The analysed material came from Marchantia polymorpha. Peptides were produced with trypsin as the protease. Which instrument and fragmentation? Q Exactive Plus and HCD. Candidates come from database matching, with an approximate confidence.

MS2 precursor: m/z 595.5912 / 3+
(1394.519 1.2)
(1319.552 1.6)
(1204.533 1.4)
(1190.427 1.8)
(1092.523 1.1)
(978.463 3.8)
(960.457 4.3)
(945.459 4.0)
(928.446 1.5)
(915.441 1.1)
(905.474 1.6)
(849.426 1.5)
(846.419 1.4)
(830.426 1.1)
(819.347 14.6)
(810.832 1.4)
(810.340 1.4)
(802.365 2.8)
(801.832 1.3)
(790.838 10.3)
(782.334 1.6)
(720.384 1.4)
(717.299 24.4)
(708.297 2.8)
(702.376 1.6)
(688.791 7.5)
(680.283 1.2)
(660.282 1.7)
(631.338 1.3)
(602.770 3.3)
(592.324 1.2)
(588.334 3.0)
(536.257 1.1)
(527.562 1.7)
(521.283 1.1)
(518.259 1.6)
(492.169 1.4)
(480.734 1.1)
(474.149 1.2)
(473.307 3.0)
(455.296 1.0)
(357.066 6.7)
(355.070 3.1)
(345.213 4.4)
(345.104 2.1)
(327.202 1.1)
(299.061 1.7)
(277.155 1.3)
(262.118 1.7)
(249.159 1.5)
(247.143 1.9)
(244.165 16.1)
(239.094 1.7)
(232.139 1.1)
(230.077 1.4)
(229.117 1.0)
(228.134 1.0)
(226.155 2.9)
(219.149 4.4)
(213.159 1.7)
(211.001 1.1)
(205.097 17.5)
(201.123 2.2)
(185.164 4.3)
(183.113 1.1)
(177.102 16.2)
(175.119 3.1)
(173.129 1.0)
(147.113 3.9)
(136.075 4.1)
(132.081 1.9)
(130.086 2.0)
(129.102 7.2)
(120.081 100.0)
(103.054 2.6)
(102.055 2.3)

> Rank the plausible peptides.
- FGFGGDDENEEDKTPK (near certain)

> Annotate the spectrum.
- imm. E, 102.055
- imm. F, 120.081
- y1-H2O, 129.102
- y1-NH3, 130.086
- y1, 147.113
- a2, 177.102
- b2, 205.097
- y2-H2O, 226.155
- GGD internal, 230.077
- y2, 244.165
- GFG internal, 262.118
- y3-H2O, 327.202
- GGDD internal, 345.104
- y3, 345.213
- y4-H2O, 455.296
- y4, 473.307
- DDEN internal, 474.149
- y8++, 480.734
- y14+++, 527.562
- y5, 588.334
- y10++, 602.770
- y11++, 660.282
- y12-NH3++, 680.283
- y12++, 688.791
- y13-H2O++, 708.297
- y13++, 717.299
- y14++, 790.838
- y15-H2O++, 810.340
- b15-H2O++, 810.832
- y15++, 819.347
- y7, 846.419
- y8, 960.457
- y10, 1204.533
- y11, 1319.552